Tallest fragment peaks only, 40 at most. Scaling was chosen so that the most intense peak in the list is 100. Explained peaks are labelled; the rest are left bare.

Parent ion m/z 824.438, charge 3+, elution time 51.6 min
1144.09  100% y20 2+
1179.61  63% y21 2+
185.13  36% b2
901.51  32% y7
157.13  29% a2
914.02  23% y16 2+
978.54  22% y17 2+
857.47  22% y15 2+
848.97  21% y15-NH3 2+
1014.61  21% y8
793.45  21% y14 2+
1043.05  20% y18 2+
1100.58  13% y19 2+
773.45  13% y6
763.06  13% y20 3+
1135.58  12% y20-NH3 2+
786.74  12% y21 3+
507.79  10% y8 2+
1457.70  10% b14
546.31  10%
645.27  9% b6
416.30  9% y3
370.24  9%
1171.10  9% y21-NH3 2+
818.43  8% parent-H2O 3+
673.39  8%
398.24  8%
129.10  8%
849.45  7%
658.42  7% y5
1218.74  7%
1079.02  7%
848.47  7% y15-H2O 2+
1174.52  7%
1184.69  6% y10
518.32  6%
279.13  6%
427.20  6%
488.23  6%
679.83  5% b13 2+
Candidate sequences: {"IASDEEIQGTKDAVIQDLERKL": "near certain, 99%"}
Elemental formula: C105H179N29O39; Calculated monoisotopic mass: 2470.2915 Da; From protein: Palladin (PALLD, Q8WX93); Protein positions: 891-912; Organism: Homo sapiens; Precursor neutral mass: 2470.292 Da; Stretches of unproven order: G9-D12, L18-E19, R20-L22

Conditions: Derived from Homo sapiens. MS2 fragmentation method: HCD.